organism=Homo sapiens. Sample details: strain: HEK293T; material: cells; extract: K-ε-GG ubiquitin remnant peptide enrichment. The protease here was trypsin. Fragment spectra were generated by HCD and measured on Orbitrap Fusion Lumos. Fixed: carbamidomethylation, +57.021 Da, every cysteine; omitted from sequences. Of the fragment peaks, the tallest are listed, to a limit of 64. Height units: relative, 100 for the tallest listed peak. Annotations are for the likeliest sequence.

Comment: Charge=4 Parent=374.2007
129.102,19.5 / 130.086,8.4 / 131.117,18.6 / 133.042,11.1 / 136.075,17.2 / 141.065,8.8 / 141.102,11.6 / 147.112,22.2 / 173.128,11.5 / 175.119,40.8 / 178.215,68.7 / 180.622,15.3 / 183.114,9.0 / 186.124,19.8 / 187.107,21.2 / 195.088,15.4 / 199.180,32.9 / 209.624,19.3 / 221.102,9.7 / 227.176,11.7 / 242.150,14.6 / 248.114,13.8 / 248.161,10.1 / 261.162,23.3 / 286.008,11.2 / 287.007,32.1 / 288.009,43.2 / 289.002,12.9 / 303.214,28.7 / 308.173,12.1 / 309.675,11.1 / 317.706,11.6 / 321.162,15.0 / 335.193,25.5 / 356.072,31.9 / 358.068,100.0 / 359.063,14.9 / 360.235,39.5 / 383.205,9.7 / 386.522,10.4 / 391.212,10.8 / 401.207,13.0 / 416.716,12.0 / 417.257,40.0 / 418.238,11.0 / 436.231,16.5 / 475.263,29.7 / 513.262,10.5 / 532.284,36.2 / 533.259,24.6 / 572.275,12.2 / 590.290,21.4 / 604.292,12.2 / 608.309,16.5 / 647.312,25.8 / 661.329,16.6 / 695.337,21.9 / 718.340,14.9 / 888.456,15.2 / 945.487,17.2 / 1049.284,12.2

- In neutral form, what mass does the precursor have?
  Result 1492.774 Da; calc: (m/z − 1.00728) × 4.

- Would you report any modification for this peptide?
  Yes. To be listed: a diglycine remnant of ubiquitin on K11.

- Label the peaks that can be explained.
  175.119 y(1)
417.257 y(2)
532.284 y(3)
647.312 y(4)
227.176 b(2)
475.263 b(4)-17
199.180 a(2)

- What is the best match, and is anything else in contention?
  1) LLQHGINADDK(gg)R (99%)

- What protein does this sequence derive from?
  Importin-9 (IPO9, Q96P70), residues 866 to 877.

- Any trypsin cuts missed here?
  No.

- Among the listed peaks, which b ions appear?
  b2.

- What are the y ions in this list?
  y1, y2, y3 and y4.